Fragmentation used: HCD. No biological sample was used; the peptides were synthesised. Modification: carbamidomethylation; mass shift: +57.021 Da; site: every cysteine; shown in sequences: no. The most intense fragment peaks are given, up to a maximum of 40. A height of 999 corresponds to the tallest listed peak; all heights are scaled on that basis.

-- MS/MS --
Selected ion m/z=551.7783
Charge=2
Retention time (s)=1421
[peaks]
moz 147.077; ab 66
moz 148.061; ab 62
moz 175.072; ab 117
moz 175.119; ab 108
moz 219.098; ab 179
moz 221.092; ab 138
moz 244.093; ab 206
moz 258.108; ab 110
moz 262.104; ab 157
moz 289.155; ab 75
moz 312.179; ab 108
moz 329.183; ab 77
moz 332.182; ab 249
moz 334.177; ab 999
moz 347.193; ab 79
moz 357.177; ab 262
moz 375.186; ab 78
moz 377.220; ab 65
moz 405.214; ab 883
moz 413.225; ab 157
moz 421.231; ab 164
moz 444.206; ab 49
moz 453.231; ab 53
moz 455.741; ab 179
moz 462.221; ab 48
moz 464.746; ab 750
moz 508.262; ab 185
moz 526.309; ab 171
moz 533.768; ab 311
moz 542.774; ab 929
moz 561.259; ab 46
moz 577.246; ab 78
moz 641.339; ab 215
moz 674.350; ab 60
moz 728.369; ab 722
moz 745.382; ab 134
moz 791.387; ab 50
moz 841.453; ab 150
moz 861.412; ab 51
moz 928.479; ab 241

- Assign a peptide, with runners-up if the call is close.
  1. SSSLSDLTHR (confidence 0.99)

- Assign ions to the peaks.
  [(175.119, "y1"), (312.179, "y2"), (413.225, "y3"), (526.309, "y4"), (641.339, "y5"), (728.369, "y6"), (841.453, "y7"), (421.231, "y7 2+"), (928.479, "y8"), (464.746, "y8 2+"), (508.262, "y9 2+"), (175.072, "b2"), (262.104, "b3"), (375.186, "b4"), (462.221, "b5"), (577.246, "b6"), (791.387, "b8"), (455.741, "y8-H2O 2+"), (244.093, "b3-H2O"), (357.177, "b4-H2O"), (444.206, "b5-H2O"), (147.077, "a2"), (347.193, "a4"), (542.774, "precursor-H2O 2+")]

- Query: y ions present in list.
  y1, y2, y3, y4, y5, y6, y7, y8 and y9.

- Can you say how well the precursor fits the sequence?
  Calculated m/z: 551.7780; error: +0.5 ppm.

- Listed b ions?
  b2, b3, b4, b5, b6 and b8.